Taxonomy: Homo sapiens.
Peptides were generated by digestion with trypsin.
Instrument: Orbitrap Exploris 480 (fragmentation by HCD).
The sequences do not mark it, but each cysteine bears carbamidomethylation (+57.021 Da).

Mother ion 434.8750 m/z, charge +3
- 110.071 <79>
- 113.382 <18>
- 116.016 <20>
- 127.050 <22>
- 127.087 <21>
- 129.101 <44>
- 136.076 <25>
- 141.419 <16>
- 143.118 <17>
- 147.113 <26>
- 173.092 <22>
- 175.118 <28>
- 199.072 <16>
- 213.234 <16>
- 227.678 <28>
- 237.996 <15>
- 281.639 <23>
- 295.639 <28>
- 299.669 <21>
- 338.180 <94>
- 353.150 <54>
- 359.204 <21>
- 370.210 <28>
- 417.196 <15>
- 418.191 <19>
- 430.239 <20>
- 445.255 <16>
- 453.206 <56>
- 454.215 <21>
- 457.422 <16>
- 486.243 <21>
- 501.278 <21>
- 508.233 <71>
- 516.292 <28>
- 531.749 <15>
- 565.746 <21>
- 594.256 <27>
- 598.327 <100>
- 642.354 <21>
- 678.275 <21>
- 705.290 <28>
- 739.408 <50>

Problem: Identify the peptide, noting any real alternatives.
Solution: HDSLHDPAAPSR (confidence 99%)

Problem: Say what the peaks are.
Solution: 110.071 -> H immonium; 127.050 -> b2 2+; 175.118 -> y1; 295.639 -> b5 2+; 299.669 -> y6 2+; 338.180 -> SLH internal; 353.150 -> b6 2+; 359.204 -> y3; 417.196 -> y8-NH3 2+; 430.239 -> y4; 453.206 -> b4; 501.278 -> y5; 598.327 -> y6; 705.290 -> b6

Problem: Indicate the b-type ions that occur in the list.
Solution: b2, b4, b5 and b6.

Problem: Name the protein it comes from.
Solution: Ankyrin repeat and SAM domain-containing protein 1A (ANKS1A, Q92625), residues 885 to 896.